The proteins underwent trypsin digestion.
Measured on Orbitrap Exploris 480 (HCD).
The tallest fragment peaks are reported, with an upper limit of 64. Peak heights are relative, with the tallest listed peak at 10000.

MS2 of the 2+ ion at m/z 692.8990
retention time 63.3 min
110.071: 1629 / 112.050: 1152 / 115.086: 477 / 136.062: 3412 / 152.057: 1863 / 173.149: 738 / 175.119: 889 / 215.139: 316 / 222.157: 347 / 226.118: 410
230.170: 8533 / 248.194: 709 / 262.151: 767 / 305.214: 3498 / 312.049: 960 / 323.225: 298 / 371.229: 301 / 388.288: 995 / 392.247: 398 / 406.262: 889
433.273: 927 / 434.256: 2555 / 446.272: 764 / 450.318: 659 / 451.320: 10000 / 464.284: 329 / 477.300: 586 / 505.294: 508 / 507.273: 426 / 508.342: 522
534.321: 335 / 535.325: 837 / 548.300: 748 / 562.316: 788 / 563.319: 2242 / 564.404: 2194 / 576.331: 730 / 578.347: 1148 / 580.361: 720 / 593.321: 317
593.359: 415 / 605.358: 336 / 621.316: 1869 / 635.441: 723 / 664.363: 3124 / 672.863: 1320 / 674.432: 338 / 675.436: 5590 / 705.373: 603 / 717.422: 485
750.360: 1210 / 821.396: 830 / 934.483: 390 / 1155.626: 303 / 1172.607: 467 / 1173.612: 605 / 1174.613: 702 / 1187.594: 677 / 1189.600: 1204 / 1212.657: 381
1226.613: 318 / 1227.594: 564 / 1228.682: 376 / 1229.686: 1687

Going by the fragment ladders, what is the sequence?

Given a precursor m/z of 692.8990 and a charge of 2+, the neutral mass equals 1383.783 Da.

y series, reading in from the C-terminus, initial value water plus a proton (19.018):
y1 451.320: +432.302 = K(+304.21)
y2 564.404: +113.084 = L/I
y3 635.441: +71.037 = A
Last y ion to whole peptide (MH+): 749.35 = an open gap

For the b series, read from the N-terminus and start from a proton (1.007):
b1 433.273: +432.266 = Q with the terminal +304.21
b2 548.300: +115.027 = D
b4 750.360: +202.060 = a gap, perhaps A + M, or D + S
b5 821.396: +71.036 = A
b6 934.483: +113.087 = L/I
What remains between the final b ion and the whole peptide (MH+, less water)? 432.30 = K(+304.21)

These steps get as far as (+304.21)-QD[202.060]ALK(+304.21), leaving the gaps open. Leu and Ile weigh the same, so both are written L.

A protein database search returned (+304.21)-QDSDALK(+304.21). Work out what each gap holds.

202.060 Da is SD, whose residues add up to 202.059.
Total: 1383.785 Da calculated, 1383.783 Da from the precursor.

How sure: high, 99%
Identified fragments:
| m/z | ion |
|---|---|
| 451.320 | y1 +K(+304.21) |
| 564.404 | y2 +L |
| 635.441 | y3 +A |
| 433.273 | b1 +(+304.21)-Q |
| 548.300 | b2 +D |
| 750.360 | b4 +SD |
| 821.396 | b5 +A |
| 934.483 | b6 +L |
| 305.214 | intact tag |